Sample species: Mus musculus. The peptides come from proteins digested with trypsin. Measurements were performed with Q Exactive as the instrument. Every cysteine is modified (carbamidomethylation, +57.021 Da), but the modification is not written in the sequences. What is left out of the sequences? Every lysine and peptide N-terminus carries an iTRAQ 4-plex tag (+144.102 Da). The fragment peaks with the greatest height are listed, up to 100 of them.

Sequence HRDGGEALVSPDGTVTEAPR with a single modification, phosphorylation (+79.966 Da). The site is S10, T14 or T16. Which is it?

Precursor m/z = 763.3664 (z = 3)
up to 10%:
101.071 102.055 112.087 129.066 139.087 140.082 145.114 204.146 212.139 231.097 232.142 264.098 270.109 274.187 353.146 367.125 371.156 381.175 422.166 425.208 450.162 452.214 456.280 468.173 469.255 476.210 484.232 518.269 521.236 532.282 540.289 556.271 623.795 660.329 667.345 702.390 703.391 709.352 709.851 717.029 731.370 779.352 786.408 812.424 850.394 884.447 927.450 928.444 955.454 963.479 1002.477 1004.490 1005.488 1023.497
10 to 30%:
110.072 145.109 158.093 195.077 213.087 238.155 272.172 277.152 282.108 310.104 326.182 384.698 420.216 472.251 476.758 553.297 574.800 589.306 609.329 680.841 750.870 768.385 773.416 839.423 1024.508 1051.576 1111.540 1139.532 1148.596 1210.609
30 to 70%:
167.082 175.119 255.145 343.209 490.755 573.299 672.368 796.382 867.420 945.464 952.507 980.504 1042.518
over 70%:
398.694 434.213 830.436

site: S10 | peptide: HRDGGEALVS[Phospho]PDGTVTEAPR. ion(s): y8 at 830.436, y9 at 945.464 and y10 at 1042.518 | fits: S10 | does not fit: T14. The evidence from y5 at 573.299, y6 at 672.368 and y8 at 830.436 fits S10 and not T16.

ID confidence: 99%
Peak identities:
* 102.06 = E immonium
* 110.07 = H immonium
* 112.09 = R-NH3 immonium
* 145.11 = tag ion
* 158.09 = y1-NH3
* 175.12 = y1
* 213.09 = int PD
* 231.10 = int TE
* 255.15 = y2-NH3
* 270.11 = int PDG
* 272.17 = y2
* 277.15 = b3++
* 326.18 = y3-NH3
* 343.21 = y3
* 371.16 = int PDGT
* 398.69 = b6++
* 425.21 = b7-H2O++
* 434.21 = b7++
* 472.25 = y4
* 490.76 = b8++
* 540.29 = b9++
* 553.30 = b3
* 556.27 = y5-NH3
* 573.30 = y5
* 574.80 = b10-H3PO4++
* 623.80 = b10++
* 667.35 = b5
* 672.37 = y6
* 680.84 = b12-H3PO4++
* 709.35 = b13-H3PO4++
* 709.85 = b13-H3PO4++ iso1
* 768.39 = a6
* 773.42 = y7
* 779.35 = b6-NH3
* 796.38 = b6
* 812.42 = y8-H2O
* 830.44 = y8
* 839.42 = a7
* 850.39 = b7-NH3
* 867.42 = b7
* 927.45 = y9-H2O
* 928.44 = y9-NH3
* 945.46 = y9
* 952.51 = a8
* 963.48 = b8-NH3
* 980.50 = b8
* 1024.51 = y10-H2O
* 1042.52 = y10
* 1111.54 = y11-H3PO4
* 1148.60 = b10-H3PO4
* 1210.61 = y12-H3PO4